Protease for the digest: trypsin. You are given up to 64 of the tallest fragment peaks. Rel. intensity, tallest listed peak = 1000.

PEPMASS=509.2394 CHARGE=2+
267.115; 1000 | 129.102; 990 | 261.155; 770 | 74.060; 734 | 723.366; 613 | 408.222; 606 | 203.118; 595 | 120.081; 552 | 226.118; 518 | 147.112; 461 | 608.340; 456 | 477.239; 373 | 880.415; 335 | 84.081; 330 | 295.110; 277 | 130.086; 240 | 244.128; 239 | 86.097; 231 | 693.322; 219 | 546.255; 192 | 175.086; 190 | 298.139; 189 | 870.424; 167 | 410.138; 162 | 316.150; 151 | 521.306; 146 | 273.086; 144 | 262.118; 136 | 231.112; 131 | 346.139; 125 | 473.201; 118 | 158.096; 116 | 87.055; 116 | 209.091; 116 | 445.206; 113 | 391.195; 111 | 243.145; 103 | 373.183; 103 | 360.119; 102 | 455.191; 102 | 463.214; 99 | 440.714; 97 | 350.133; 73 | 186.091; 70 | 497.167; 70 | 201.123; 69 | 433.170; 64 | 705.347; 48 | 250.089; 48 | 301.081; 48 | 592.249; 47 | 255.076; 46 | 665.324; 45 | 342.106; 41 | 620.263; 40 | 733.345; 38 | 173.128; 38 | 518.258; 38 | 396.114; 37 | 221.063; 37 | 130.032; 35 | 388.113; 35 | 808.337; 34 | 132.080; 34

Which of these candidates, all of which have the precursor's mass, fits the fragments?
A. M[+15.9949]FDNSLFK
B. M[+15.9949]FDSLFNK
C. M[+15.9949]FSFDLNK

B; M[+15.9949]FDSLFNK. Matched b and y ions stand at 6 for A, 10 for B and 5 for C.

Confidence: 0.99
Fragment annotation: 84.081 is imm. K-NH3, 86.097 is imm. L/I, 87.055 is imm. N, 120.081 is imm. F, 129.102 is y1-H2O, 130.086 is y1-NH3, 147.112 is y1, 173.128 is internal-SL-CO, 201.123 is internal-SL, 231.112 is b2-CH4SO, 243.145 is y2-H2O, 244.128 is y2-NH3, 261.155 is y2, 262.118 is internal-FN, 267.115 is a2, 295.110 is b2, 298.139 is internal-DSL-H2O, 316.150 is internal-DSL, 346.139 is b3-CH4SO, 350.133 is internal-FDS, 391.195 is y3-NH3, 408.222 is y3, 410.138 is b3, 433.170 is b4-CH4SO, 463.214 is internal-FDSL, 477.239 is precursor-CH4SO++, 497.167 is b4, 521.306 is y4, 546.255 is b5-CH4SO, 592.249 is b5-H2O, 608.340 is y5, 693.322 is b6-CH4SO, 705.347 is y6-H2O, 723.366 is y6, 870.424 is y7